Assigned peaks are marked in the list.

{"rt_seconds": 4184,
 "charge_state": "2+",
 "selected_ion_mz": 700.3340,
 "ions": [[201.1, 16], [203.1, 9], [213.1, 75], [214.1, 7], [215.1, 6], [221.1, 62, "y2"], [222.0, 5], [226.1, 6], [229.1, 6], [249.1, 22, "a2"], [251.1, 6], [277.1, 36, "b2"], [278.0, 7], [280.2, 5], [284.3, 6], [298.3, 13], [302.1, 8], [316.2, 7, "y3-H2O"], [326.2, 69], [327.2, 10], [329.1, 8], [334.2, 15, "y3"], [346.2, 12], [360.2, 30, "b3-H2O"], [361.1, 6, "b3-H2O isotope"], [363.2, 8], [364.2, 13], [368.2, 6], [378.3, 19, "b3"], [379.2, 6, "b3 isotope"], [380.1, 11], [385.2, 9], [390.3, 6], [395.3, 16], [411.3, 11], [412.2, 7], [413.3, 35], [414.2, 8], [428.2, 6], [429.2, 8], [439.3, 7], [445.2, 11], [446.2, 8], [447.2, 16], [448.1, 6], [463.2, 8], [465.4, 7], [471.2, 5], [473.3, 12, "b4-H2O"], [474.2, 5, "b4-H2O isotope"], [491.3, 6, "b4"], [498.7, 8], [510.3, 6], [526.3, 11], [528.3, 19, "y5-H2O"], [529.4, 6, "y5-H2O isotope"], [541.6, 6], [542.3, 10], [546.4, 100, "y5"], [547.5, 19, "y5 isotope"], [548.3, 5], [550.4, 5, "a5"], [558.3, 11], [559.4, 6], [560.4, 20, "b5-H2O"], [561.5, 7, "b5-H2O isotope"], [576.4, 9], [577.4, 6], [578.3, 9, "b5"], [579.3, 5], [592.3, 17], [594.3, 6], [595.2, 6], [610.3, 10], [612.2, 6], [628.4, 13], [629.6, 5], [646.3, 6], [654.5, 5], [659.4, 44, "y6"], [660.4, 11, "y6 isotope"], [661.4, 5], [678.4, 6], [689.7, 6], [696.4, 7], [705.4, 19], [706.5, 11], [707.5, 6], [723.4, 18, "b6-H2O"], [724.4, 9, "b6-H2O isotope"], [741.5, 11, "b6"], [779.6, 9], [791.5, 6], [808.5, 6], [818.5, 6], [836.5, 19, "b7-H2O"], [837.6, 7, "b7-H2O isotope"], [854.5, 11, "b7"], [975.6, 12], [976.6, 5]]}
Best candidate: FETLSYLPDLSD, 0.99
Mods: none
Precursor mass error: -1.4 ppm
Matched intensity: 42%
Precursor neutral mass: 1398.653 Da

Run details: The sample was obtained from Arabidopsis thaliana. The protease used was trypsin. These are HCD spectra acquired on Orbitrap Fusion. Fragment masses are of low resolution, good to about 0.5 m/z.